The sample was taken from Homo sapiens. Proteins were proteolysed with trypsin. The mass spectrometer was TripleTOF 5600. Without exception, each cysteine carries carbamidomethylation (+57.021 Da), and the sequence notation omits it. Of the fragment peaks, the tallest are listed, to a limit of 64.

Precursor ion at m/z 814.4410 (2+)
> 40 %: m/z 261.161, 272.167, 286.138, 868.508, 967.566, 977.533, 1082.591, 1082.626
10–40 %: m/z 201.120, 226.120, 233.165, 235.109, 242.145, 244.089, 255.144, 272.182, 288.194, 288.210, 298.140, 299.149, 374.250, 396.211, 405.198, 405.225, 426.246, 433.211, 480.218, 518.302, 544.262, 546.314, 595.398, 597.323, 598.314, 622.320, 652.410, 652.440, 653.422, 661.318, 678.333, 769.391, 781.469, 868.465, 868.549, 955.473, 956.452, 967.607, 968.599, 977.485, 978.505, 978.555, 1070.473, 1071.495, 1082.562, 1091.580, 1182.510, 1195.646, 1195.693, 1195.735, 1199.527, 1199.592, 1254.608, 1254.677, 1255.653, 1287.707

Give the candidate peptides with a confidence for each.
IGDFIDVSEGPLIPR 0.99

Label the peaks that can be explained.
y10 1082.591
y2 272.167
b3 286.138
y9 967.566
y11 1195.646
b4 433.211
y6 652.410
y2-NH3 255.144
y7 781.469
y5 595.398
b6 661.318

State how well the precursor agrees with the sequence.
Since the calculated m/z is 814.4381, the error works out to +3.5 ppm.

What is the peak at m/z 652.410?
The annotation at m/z 652.410 is y6, which stands for the last 6 residues (GPLIPR), charge 1+.

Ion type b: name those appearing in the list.
b3, b4 and b6.

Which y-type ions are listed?
y2, y5, y6, y7, y9, y10 and y11.